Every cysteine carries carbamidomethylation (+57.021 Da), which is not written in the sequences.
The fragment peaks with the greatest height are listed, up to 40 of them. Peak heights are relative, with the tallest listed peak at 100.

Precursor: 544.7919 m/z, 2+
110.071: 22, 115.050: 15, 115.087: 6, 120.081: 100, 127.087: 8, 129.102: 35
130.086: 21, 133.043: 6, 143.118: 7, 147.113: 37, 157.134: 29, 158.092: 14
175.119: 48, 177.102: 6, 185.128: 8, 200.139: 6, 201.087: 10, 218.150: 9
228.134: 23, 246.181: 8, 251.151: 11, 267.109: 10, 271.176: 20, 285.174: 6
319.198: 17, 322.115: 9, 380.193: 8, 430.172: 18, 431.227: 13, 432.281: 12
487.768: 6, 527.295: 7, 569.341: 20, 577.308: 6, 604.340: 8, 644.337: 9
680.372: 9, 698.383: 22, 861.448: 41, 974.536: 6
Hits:
* (+43.01)-ALYEHLTAK - very high, 99%
PTMs: carbamylation on the N-terminus
Precursor mass error: +2.8 ppm
Share of listed intensity explained: 54%
Taxon: Homo sapiens
Precursor neutral mass: 1087.569 Da
Stretches of unproven order: none
Peaks accounted for: 147.113 y1, 218.150 y2, 319.198 y3, 432.281 y4, 569.341 y5, 285.174 y5 2+, 698.383 y6, 861.448 y7, 431.227 y7 2+, 974.536 y8, 487.768 y8 2+, 115.050 b1, 228.134 b2, 129.102 y1-H2O, 130.086 y1-NH3, 680.372 y6-H2O, 200.139 a2, 251.151 internal-HL, 267.109 internal-EH, 380.193 internal-EHL, 430.172 internal-YEH, 110.071 imm(H)

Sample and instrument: Sample: Homo sapiens. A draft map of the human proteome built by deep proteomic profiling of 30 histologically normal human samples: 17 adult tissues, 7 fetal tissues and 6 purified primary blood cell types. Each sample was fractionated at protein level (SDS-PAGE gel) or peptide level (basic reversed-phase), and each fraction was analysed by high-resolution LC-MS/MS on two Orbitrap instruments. Experimental condition: clinical group: histologically normal; time: adult; material: heart; extract: basic reversed-phase peptide fractionation; method: basic reversed-phase fractionation, LTQ Orbitrap Velos; fraction: 10. Enzyme: trypsin. The data were collected using HCD fragmentation.